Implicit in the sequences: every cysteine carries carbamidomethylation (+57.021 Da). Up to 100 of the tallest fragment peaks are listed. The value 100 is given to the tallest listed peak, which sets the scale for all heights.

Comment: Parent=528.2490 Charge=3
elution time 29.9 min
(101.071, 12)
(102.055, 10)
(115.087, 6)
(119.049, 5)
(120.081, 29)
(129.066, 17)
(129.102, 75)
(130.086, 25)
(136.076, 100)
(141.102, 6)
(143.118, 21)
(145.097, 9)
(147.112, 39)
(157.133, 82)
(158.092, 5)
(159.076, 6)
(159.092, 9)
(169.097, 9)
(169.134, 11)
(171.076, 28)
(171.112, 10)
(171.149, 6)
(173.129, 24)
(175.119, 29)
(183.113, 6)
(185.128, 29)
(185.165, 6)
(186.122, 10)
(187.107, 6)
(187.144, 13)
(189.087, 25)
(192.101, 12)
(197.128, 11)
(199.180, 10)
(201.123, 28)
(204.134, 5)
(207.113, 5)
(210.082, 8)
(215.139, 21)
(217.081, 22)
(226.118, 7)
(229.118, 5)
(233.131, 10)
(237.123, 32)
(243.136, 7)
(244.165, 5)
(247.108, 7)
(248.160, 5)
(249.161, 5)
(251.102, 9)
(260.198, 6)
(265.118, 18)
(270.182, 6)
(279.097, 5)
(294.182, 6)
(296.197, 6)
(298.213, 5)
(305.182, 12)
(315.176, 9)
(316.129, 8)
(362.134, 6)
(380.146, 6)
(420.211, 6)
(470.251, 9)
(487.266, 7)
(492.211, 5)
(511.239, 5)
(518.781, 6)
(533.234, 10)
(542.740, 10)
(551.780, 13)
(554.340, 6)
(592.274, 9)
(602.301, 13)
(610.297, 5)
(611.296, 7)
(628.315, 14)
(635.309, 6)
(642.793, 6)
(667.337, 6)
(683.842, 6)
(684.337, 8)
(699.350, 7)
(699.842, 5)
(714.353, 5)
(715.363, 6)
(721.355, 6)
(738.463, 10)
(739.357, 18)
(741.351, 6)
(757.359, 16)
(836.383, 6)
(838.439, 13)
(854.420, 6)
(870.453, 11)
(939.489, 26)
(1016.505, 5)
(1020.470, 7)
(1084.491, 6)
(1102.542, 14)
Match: TDYTYTVYRDGTK (99%)
Elemental formula: C70H103N17O25 | Precursor error: -3.7 ppm | Explained intensity: 33% | Bond coverage: 10 of 12 | Neutral mass: 1581.725 Da | Peptide ends: one end was not made by the enzyme
Ion assignments: 147.11 is y1, 248.16 is y2, 305.18 is y3, 420.21 is y4, 838.44 is y7, 939.49 is y8, 470.25 is y8++, 1102.54 is y9, 551.78 is y9++, 602.30 is y10++, 683.84 is y11++, 741.35 is y12++, 217.08 is b2, 380.15 is b3, 129.10 is y1-H2O, 130.09 is y1-NH3, 721.36 is y6-H2O, 362.13 is b3-H2O, 189.09 is a2, 136.08 is immonium Y

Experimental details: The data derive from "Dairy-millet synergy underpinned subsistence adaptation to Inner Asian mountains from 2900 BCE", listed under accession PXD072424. Dental calculus (5–10 mg) demineralized in 0.5 M EDTA, lysed in SDS/DTT buffer, FASP with urea washes, iodoacetamide alkylation, overnight trypsin digestion, C18 StageTip cleanup; label-free LC-MS/MS on a Q Exactive HF-X. Conditions of this sample: organism: Homo sapiens; material: dental calculus; extract: EDTA demineralization, FASP tryptic digest. The digestion used trypsin.